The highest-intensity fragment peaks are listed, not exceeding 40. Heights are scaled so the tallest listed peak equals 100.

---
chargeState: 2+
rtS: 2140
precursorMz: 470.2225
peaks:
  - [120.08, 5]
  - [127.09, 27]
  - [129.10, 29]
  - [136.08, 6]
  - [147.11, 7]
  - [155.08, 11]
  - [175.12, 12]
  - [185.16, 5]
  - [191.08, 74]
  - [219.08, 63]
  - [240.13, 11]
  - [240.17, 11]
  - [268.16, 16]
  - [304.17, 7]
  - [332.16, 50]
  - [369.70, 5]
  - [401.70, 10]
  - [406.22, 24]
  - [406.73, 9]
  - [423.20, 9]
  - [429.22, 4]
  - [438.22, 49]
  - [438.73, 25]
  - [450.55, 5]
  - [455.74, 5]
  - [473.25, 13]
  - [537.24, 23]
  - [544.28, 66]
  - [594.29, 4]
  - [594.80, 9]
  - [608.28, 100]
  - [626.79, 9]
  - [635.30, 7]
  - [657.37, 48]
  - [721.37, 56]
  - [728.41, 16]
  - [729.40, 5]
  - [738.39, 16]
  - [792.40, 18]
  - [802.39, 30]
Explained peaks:
ion	m/z
y1	175.12
y3	423.20
y4	537.24
y5	608.28
y6	721.37
y7	792.40
b2	219.08
b3	332.16
y4-CH4SO	473.25
y5-CH4SO	544.28
y6-CH4SO	657.37
b2-CH4SO	155.08
b3-CH4SO	268.16
a2	191.08
a3	304.17
precursor-CH4SO++	438.22
ID: M(ox)AIANTM(ox)R
Assignment confidence: confident
Error: -1.0 ppm | Matched intensity: 69% | Observed mass: 938.430 Da

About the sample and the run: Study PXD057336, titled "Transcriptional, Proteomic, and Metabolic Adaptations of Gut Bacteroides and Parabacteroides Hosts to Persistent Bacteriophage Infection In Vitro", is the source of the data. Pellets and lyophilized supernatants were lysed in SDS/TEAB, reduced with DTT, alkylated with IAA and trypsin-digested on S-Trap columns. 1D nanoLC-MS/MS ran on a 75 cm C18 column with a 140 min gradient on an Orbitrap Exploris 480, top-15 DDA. The proteins were cleaved with trypsin. Fragmentation was carried out by HCD, with Orbitrap Exploris 480 as the instrument.